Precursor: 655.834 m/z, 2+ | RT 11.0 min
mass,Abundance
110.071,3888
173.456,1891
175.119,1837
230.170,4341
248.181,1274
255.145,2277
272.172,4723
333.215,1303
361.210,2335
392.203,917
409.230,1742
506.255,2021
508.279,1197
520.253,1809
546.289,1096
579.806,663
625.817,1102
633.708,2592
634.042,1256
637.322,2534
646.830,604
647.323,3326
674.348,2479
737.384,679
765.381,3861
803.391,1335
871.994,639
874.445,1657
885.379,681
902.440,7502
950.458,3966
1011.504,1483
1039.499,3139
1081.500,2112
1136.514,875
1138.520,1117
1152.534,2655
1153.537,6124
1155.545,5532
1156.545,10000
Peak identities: 175.119 y(1), 272.172 y(2), 409.230 y(3), 546.289 y(4), 674.348 y(5), 803.391 y(6), 950.458 y(7), 361.210 b(1), 508.279 b(2), 637.322 b(3), 765.381 b(4), 902.440 b(5), 1039.499 b(6), 520.253 b(6)++, 255.145 y(2)-NH3, 392.203 y(3)-NH3, 333.215 a(1), 737.384 a(4), 874.445 a(5), 1011.504 a(6), 646.830 parent-H2O++, 647.323 parent-NH3++, 110.071 immonium H, 230.170 intact tag
Sequence: [+229.1629]-MFEQHHPR (0.99)
Modified residues: a TMT 6/10/11-plex tag on the N-terminus
Monoisotopic mass: 1309.6553 Da
Intensity explained: 60%
Backbone bonds with an ion: 7 of 7
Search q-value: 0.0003
Protein match: Testis-expressed protein 53 (TEX53, A0A1B0GU33)
Location: 27-34
Taxon: Homo sapiens
Measured neutral mass: 1309.653 Da
Order not fixed by the main ion series: none

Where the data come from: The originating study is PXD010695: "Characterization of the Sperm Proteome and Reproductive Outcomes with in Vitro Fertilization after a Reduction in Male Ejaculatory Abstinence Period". The specimen is from Homo sapiens. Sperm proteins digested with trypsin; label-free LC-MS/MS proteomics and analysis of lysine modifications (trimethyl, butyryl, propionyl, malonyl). Sample details: material: sperm from semen; clinical group: normal. Protease for the digest: trypsin. Instrument = Orbitrap Fusion; fragmentation = HCD.